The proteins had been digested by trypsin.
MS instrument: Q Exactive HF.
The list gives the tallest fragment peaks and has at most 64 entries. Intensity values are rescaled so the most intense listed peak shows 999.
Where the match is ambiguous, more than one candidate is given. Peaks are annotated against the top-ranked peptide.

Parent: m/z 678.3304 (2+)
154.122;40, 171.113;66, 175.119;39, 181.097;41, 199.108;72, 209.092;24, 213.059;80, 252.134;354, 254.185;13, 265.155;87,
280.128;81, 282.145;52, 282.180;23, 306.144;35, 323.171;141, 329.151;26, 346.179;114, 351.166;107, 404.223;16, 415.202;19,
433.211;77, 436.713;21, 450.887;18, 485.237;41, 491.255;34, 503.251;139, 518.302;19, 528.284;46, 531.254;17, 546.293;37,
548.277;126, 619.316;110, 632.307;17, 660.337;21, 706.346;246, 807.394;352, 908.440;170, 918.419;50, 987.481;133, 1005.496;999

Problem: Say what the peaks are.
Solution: 175.12 (y1 +R), 404.22 (y4 +SAA), 491.26 (y5 +S), 548.28 (y6 +G), 619.32 (y7 +A), 706.35 (y8 +S), 807.39 (y9 +T), 908.44 (y10 +T), 1005.50 (y11 +P), 503.25 (y11^2), 209.09 (b2 +(-17.03)-QP), 280.13 (b3 +A), 351.17 (b4 +A), 987.48 (y11-H2O), 531.25 (b6-H2O), 632.31 (b7-H2O), 181.10 (a2), 252.13 (a3), 323.17 (a4), 171.11 (int. PT-CO), 199.11 (int. PT)

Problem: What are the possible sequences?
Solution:
1) (-17.03)-QPAAPTTSAGSSAAR (99%)

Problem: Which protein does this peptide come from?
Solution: Uncharacterized protein (CHLRE_13g565150v5, A0A2K3CZ71), residues 367 to 381.

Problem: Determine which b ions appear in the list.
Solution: b2, b3 and b4.